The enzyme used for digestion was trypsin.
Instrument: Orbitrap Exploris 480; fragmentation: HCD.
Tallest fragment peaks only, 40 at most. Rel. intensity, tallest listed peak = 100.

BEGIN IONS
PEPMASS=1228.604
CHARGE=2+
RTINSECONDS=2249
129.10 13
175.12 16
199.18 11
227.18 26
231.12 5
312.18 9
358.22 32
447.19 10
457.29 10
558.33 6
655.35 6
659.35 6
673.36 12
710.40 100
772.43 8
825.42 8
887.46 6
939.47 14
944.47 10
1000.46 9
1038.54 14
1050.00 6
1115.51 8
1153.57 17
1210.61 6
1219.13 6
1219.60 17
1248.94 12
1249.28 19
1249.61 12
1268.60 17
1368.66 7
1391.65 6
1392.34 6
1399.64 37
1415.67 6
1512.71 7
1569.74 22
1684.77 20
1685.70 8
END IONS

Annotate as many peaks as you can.
175.12 = y1+; 199.18 = a2+; 227.18 = b2+; 231.12 = int. MV; 312.18 = y2+; 358.22 = b3+; 447.19 = int. MVTD; 457.29 = b4+; 558.33 = b5+; 655.35 = b6-H2O+; 673.36 = b6+; 710.40 = y6+; 772.43 = b7+; 825.42 = y7+; 887.46 = b8+; 939.47 = y8+; 944.47 = b9+; 1000.46 = y18++; 1038.54 = y9+; 1050.00 = y19++; 1115.51 = y20++; 1153.57 = y10+; 1219.60 = precursor-H2O++; 1268.60 = y11+; 1399.64 = y12+; 1512.71 = y13+; 1569.74 = y14+; 1684.77 = y15+

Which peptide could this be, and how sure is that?
- LIMVTDVDGIMDDVNDPSTLHR	99%